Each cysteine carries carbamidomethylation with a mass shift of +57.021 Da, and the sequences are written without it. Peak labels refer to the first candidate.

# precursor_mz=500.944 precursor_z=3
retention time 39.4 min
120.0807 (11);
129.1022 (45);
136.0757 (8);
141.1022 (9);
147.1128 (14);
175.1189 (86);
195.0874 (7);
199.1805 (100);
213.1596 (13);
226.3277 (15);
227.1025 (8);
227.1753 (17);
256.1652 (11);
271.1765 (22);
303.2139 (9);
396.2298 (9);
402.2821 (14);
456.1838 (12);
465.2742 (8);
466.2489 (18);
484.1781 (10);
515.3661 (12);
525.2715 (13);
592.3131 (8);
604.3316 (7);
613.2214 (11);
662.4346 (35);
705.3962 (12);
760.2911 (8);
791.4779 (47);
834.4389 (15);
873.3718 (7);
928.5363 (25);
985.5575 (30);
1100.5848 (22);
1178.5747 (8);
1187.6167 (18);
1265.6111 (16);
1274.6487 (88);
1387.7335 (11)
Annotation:
m/z 175.1189: y1
m/z 303.2139: y2
m/z 402.2821: y3
m/z 515.3661: y4
m/z 662.4346: y5
m/z 791.4779: y6
m/z 928.5363: y7
m/z 985.5575: y8
m/z 1100.5848: y9
m/z 1187.6167: y10
m/z 1274.6487: y11
m/z 1387.7335: y12
m/z 227.1753: b2
m/z 199.1805: a2
m/z 195.0874: internal GH
m/z 213.1596: internal IV
m/z 120.0807: immonium F
Candidate sequences:
1. LISSDGHEFIVKR (confidence 0.99)
Mods: none; Monoisotopic mass: 1499.8096 Da; Intensity explained: 65%; Cleavages seen: 12 of 12; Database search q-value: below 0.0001; Measured neutral mass: 1499.810 Da; Residues whose order the peaks leave open: none

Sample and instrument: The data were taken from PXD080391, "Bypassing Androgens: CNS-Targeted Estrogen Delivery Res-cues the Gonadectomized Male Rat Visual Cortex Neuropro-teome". The biological material was derived from Rattus norvegicus. Sample details: strain: Brown Norway; material: visual cortex. The enzyme used for digestion was trypsin. Spectrometer: Orbitrap Exploris 480.